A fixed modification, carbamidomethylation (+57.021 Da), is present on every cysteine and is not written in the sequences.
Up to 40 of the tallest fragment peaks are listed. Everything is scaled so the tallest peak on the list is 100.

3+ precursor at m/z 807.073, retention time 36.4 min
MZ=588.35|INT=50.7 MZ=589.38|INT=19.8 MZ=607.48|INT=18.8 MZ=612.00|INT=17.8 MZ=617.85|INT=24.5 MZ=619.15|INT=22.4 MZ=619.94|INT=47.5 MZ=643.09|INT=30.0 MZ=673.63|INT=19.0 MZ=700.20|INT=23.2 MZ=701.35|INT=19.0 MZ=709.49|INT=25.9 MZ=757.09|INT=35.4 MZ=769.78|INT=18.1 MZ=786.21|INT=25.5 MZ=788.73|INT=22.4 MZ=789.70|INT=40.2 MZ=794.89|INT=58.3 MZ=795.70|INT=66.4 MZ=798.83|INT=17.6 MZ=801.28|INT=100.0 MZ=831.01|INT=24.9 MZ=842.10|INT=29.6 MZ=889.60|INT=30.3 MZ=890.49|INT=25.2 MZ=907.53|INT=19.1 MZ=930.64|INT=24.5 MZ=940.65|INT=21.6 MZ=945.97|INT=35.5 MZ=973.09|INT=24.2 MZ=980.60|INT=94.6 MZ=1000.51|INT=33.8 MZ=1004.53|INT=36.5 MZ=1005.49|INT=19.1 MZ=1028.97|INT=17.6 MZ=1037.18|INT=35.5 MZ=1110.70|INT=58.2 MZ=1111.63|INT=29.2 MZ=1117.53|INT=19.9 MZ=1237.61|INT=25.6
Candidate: QAFITAQNHGYALDSTLPTGWK
ID confidence: 90%
Mods: none; Intensity explained: 41%; Backbone bonds with an ion: 7 of 21; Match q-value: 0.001; Measured neutral mass: 2418.197 Da; Stretches of unproven order: Q1-A2, T5-A12, S15-L17, P18-K22
Explained peaks:
MZ=588.35|INT=50.7 [y5] MZ=589.38|INT=19.8 [y5 13C] MZ=607.48|INT=18.8 [b11-H2O++] MZ=612.00|INT=17.8 [unassigned] MZ=617.85|INT=24.5 [unassigned] MZ=619.15|INT=22.4 [unassigned] MZ=619.94|INT=47.5 [unassigned] MZ=643.09|INT=30.0 [unassigned] MZ=673.63|INT=19.0 [unassigned] MZ=700.20|INT=23.2 [unassigned] MZ=701.35|INT=19.0 [unassigned] MZ=709.49|INT=25.9 [unassigned] MZ=757.09|INT=35.4 [b14-H2O++] MZ=769.78|INT=18.1 [unassigned] MZ=786.21|INT=25.5 [unassigned] MZ=788.73|INT=22.4 [unassigned] MZ=789.70|INT=40.2 [unassigned] MZ=794.89|INT=58.3 [unassigned] MZ=795.70|INT=66.4 [unassigned] MZ=798.83|INT=17.6 [unassigned] MZ=801.28|INT=100.0 [parent-H2O+++] MZ=831.01|INT=24.9 [unassigned] MZ=842.10|INT=29.6 [unassigned] MZ=889.60|INT=30.3 [y8] MZ=890.49|INT=25.2 [unassigned] MZ=907.53|INT=19.1 [b17-H2O++] MZ=930.64|INT=24.5 [unassigned] MZ=940.65|INT=21.6 [unassigned] MZ=945.97|INT=35.5 [unassigned] MZ=973.09|INT=24.2 [unassigned] MZ=980.60|INT=94.6 [y18++] MZ=1000.51|INT=33.8 [unassigned] MZ=1004.53|INT=36.5 [y9] MZ=1005.49|INT=19.1 [y9 13C] MZ=1028.97|INT=17.6 [unassigned] MZ=1037.18|INT=35.5 [y19++] MZ=1110.70|INT=58.2 [y20++] MZ=1111.63|INT=29.2 [unassigned] MZ=1117.53|INT=19.9 [y10] MZ=1237.61|INT=25.6 [unassigned]

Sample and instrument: Origin (species): Equus caballus. The study characterizes oxytocinase (LNPEP) and oxytocin (OXT) in mares across reproductive states and tissues. For LC-MS/MS, SDS-PAGE gel bands at the expected molecular weights of LNPEP (about 115-150 kDa) and OXT (about 10-17 kDa) were excised from equine tissue extracts to confirm protein identity. enzyme=trypsin. For these measurements the instrument was Orbitrap Fusion. The fragment scans are low resolution (about ±0.5 m/z).